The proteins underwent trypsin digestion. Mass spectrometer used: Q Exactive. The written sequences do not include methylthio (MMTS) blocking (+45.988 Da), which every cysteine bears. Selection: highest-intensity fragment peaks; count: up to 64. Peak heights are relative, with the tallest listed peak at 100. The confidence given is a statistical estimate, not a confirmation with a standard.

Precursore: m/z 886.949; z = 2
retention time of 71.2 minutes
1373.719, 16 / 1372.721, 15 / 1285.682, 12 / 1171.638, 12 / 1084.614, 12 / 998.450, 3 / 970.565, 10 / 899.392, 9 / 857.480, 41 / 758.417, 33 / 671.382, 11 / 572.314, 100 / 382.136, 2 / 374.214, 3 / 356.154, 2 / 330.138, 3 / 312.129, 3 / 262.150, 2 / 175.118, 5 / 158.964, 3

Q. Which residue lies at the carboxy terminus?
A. R, arginine.

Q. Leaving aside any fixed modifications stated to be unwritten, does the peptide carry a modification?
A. No modifications to list.

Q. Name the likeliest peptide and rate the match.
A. ASNGASNSNIVSVPTGAAR
Confidence: secure

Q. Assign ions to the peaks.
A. y1 175.118; b4-H2O 312.129; b4 330.138; y4 374.214; y6 572.314; y7 671.382; y8 758.417; y9 857.480; y10 970.565; b11-NH3 998.450; y11 1084.614; y12 1171.638; y13 1285.682; y14 1372.721; y14 13C 1373.719

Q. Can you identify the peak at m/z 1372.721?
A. mz=1372.721; ion=y14; description=the last 14 residues (SNSNIVSVPTGAAR), charge 1+

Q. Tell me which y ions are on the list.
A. y1, y4, y6, y7, y8, y9, y10, y11, y12, y13 and y14.